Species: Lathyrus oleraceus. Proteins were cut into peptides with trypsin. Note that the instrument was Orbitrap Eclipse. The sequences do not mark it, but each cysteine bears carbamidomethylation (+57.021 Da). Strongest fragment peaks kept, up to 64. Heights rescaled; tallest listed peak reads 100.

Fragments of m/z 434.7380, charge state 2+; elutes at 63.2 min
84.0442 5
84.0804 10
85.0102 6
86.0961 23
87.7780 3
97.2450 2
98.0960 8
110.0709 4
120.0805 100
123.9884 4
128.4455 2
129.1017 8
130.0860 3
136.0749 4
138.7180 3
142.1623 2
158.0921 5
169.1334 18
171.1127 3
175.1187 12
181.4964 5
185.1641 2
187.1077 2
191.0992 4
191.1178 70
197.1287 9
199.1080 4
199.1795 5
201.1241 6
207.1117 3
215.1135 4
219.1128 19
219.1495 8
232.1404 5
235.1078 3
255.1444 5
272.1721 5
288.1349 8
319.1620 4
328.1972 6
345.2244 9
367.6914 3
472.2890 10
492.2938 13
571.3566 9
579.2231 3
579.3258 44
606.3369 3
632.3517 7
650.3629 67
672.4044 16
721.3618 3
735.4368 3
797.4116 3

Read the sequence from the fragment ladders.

Given a precursor m/z of 434.7380 and a charge of 2+, the neutral mass equals 867.461 Da.

The y series goes from the C-terminus, and its starting value is water plus a proton (19.018):
y1 175.1187: +156.1009 = R
y2 232.1404: +57.0217 = G
y3 345.2244: +113.0840 = L/I
y4 492.2938: +147.0694 = F
y5 579.3258: +87.0320 = S
y6 650.3629: +71.0371 = A
Gap from the last y ion to MH+: 218.11 = a gap, perhaps A + F

Combined: [218.11]ASFLGR. These steps give only the mass of each gap. L = Leu or Ile.

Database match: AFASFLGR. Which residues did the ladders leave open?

- AF: calculated 218.106, observed 218.11
Total: 867.460 Da calculated, 867.461 Da from the precursor.

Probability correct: 0.99
Identified fragments: 86.10 L/I immonium, 120.08 F immonium, 158.09 y(1)-NH3, 171.11 internal LG, 175.12 y(1), 191.12 a(2), 207.11 internal SF-CO, 215.11 y(2)-NH3, 219.11 b(2), 232.14 y(2), 235.11 internal SF, 328.20 y(3)-NH3, 345.22 y(3), 492.29 y(4), 579.33 y(5), 632.35 y(6)-H2O, 650.36 y(6)